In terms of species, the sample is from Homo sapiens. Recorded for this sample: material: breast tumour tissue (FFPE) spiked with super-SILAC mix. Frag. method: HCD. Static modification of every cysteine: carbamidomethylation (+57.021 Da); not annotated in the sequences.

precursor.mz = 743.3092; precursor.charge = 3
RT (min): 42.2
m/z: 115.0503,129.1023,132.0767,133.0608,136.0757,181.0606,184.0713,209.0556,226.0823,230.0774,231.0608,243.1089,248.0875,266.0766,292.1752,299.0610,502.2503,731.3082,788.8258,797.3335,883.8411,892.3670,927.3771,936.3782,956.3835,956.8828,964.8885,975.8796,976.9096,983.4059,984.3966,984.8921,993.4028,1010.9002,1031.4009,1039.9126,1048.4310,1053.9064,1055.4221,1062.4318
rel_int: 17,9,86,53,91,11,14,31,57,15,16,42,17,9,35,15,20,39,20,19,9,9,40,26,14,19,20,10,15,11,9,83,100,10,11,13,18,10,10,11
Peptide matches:
  NQGGYDRYSGGNYRDNYDN, probability 90%
Calculated monoisotopic mass: 2226.8951 Da | Cleavages seen: 6 of 18 | Protein: RNA-binding protein 3 (RBM3, P98179) | Residues: 139-157 | Order not shown by the fragments: N1-Q2, Y5-D6, R7-Y17
Peak labels: 993.4028: y17 2+, 136.0757: immonium Y, 984.8921: y17-NH3 2+, 226.0823: b2-NH3, 133.0608: y1, 243.1089: b2, 927.3771: y15-H2O 2+, 936.3782: y15 2+, 788.8258: y13-NH3 2+, 964.8885: y16 2+, 956.8828: y16-NH3 2+ isotope, 797.3335: y13 2+, 1048.4310: b18 2+, 115.0503: y1-H2O, 248.0875: y2, 231.0608: y2-NH3, 230.0774: y2-H2O, 956.3835: y16-NH3 2+, 1039.9126: b18-NH3 2+, 1055.4221: y8-H2O, 984.3966: y17-H2O 2+